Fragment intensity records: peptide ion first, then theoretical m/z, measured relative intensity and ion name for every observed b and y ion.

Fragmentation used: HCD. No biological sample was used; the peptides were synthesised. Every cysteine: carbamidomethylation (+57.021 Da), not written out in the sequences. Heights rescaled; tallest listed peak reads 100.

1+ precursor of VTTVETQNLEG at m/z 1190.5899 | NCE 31
- {201.123, 75} b2
- {302.171, 61} b3
- {401.239, 64} b4
- {530.282, 73} b5
- {560.267, 20} y5
- {631.330, 45} b6
- {661.315, 18} y6
- {759.388, 57} b7
- {873.431, 70} b8
- {986.515, 100} b9

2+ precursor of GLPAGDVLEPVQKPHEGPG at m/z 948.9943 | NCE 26
- {173.092, 2} y2
- {268.166, 3} b3
- {339.203, 2} b4
- {359.156, 1} y4
- {396.224, 2} b5
- {496.215, 2} y5
- {511.251, 2} b6
- {523.275, 1} y10^2+
- {593.268, 18} y6
- {610.320, 10} b7
- {693.872, 3} y13^2+
- {721.363, 8} y7
- {723.404, 8} b8
- {751.386, 2} y14^2+
- {769.920, 2} b15^2+
- {779.897, 4} y15^2+
- {815.415, 1} y16^2+
- {834.441, 9} b16^2+
- {849.421, 5} y8
- {852.446, 15} b9
- {862.952, 5} b17^2+
- {863.942, 91} y17^2+
- {920.484, 1} y18^2+
- {949.499, 100} b10
- {1045.542, 61} y10
- {1048.567, 2} b11
- {1174.585, 17} y11
- {1176.626, 2} b12
- {1287.669, 18} y12
- {1304.721, 2} b13
- {1386.738, 5} y13
- {1501.765, 2} y14
- {1558.786, 3} y15
- {1629.823, 1} y16

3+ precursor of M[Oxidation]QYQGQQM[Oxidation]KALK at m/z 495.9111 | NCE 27
- {147.113, 15} y1
- {260.197, 4} y2
- {276.101, 21} b2
- {303.686, 1} y5^2+
- {331.234, 4} y3
- {367.715, 4} y6^2+
- {431.744, 3} y7^2+
- {439.165, 10} b3
- {459.329, 3} y4
- {460.255, 42} y8^2+
- {524.284, 27} y9^2+
- {567.223, 6} b4
- {605.816, 100} y10^2+
- {613.768, 8} b10^2+
- {624.245, 1} b5
- {669.845, 17} y11^2+
- {734.423, 8} y6
- {752.303, 1} b6
- {919.503, 6} y8

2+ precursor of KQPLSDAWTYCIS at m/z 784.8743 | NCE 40
- {106.050, 12} y1
- {219.134, 79} y2
- {257.161, 71} b2
- {354.214, 7} b3
- {379.165, 24} y3
- {467.298, 26} b4
- {514.264, 12} b9^2+
- {554.330, 17} b5
- {669.357, 55} b6
- {740.394, 100} b7
- {926.473, 64} b8
- {1027.521, 52} b9
- {1190.584, 14} b10

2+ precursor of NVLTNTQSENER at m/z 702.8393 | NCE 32
- {175.119, 13} y1
- {214.119, 100} b2
- {304.162, 4} y2
- {327.203, 33} b3
- {418.204, 12} y3
- {428.250, 7} b4
- {489.218, 1} y8^2+
- {539.742, 2} y9^2+
- {547.247, 8} y4
- {596.284, 2} y10^2+
- {634.279, 35} y5
- {643.341, 1} b6
- {762.338, 24} y6
- {863.385, 32} y7
- {977.428, 47} y8
- {1078.476, 89} y9
- {1191.560, 66} y10